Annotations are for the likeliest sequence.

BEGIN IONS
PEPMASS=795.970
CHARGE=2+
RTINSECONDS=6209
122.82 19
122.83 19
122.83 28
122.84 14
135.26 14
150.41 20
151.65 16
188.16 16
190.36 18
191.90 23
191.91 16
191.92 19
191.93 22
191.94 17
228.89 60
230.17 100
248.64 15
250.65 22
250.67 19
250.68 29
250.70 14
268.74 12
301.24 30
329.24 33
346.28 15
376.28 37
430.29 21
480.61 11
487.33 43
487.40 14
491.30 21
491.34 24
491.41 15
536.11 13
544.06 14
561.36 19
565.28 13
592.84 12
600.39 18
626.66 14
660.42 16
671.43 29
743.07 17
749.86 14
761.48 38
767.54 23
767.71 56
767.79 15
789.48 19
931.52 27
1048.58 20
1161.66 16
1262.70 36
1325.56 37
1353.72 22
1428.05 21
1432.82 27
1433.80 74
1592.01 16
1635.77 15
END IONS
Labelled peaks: whole tag = 230.17; a1 = 301.24; b1 = 329.24; y1 = 376.28; b2 = 430.29; y3 = 561.36; b4 = 600.39; y4 = 660.42; b5 = 671.43; y5 = 789.48; b7 = 931.52; y8 = 1048.58; y9 = 1161.66; y10 = 1262.70
Putative IDs:
#1 [TMT6plex]-VTLGAMEVGQK[TMT6plex] (0.99)
Theoretical neutral mass: 1589.9217 Da
Cleavages seen: 9 of 10
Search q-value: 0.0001
Protein match: Manganese transport regulator (BWR10_03545, A0A0E3D232)
Taxon: Lacticaseibacillus rhamnosus
Residues whose order the peaks leave open: G9-Q10

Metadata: The sample comes from Lacticaseibacillus rhamnosus. The sample: strain: BS-Pro-8 (KCTC 15876BP); material: bacterial vesicles (extracellular vesicles and cell-derived vesicles, pooled); method: TMT 6-plex, nano-LC C18, Orbitrap Exploris 480; tmt channels: extracellular vesicles and cell-derived vesicles. The protein sample was treated with trypsin for digestion. Method used for fragmentation: HCD.